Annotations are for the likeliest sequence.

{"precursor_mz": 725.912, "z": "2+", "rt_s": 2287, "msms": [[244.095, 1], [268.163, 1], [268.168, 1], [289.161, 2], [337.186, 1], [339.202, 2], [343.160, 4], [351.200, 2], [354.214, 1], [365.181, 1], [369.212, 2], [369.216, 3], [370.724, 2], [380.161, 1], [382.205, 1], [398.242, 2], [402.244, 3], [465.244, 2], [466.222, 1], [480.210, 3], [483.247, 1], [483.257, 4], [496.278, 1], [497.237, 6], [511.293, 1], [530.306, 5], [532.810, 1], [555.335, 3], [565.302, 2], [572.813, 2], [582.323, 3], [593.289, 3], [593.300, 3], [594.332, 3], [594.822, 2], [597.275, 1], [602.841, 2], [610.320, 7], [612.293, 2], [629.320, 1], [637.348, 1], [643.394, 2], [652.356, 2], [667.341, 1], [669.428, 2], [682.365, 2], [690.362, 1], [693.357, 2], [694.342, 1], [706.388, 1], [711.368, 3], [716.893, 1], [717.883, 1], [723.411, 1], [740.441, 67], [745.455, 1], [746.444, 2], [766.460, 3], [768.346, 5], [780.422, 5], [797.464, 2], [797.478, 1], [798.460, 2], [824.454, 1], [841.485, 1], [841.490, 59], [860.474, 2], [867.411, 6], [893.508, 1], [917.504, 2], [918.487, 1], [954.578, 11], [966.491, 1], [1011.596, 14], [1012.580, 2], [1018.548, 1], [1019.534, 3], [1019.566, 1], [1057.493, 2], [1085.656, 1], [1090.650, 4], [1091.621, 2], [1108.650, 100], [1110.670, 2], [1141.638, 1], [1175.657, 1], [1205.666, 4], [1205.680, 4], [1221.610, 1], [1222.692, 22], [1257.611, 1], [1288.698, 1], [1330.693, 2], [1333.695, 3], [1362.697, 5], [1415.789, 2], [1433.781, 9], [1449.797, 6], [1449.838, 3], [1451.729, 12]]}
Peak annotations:
289.16 → y2 +NR
402.24 → y3 +L
530.31 → y4 +Q
643.39 → y5 +I
740.44 → y6 +P
370.72 → y6 2+
841.49 → y7 +T
954.58 → y8 +I
1011.60 → y9 +G
1108.65 → y10 +P
1222.69 → y11 +N
343.16 → b3 +VEN
497.24 → b5 +PG
610.32 → b6 +I
711.37 → b7 +T
723.41 → y6-NH3
1090.65 → y10-H2O
1091.62 → y10-NH3
1205.67 → y11-NH3
602.84 → y11-H2O 2+
480.21 → b5-NH3
593.29 → b6-NH3
693.36 → b7-H2O
694.34 → b7-NH3
582.32 → a6
716.89 → p-H2O 2+
244.10 → int EN
268.17 → int PGI
339.20 → int PIQ
369.21 → int PGIT
Call: VENPGITPIQLNR [very strong, 99%]
Bond coverage: 10 of 12
Precursor neutral mass: 1449.809 Da
Order taken from the database: V1-E2, N12-R13

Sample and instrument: The sample was obtained from Chryseobacterium nematophagum. Recorded for this sample: material: culture supernatant (secreted proteins); genotype: wild type; time: overnight culture; extract: TCA precipitation. Digest: trypsin. The mass spectrometer used for acquisition was timsTOF HT.